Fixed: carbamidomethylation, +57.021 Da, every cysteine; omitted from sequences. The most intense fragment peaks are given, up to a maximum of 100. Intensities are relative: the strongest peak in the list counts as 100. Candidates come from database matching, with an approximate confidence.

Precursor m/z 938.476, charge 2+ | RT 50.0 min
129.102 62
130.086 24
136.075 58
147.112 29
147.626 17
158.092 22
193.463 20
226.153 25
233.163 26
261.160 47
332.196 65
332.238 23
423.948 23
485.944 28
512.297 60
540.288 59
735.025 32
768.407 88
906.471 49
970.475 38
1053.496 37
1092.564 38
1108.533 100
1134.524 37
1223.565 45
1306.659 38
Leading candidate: LFAAHLDPQALEFM[+15.9949]EK (prob. 90%)
Formula: C86H130N20O25S | Monoisotopic mass: 1874.9237 Da | Intensity explained: 63% | Cleavages seen: 7 of 15 | Protein: Putative glycolate oxidase, subunit GlcD (HMP0721_1530, E6MHP5) | Location: 246-261 | Taxon: Pseudoramibacter alactolyticus | Neutral mass: 1874.937 Da
Assignments:
1108.533: y9
768.407: b7
332.196: b3
129.102: y1-H2O
512.297: a5
540.288: b5
906.471: parent-CH4SO(2+)
261.160: b2
1223.565: y10
1306.659: b12
147.112: y1
233.163: a2
130.086: y1-NH3

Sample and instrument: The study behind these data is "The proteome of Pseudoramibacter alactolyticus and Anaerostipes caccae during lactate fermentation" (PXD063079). The study covers Anaerostipes caccae and Pseudoramibacter alactolyticus. The sample: material: cells; time: mid-exponential phase. Digestion: trypsin. Precursors were fragmented using HCD; instrument: Q Exactive.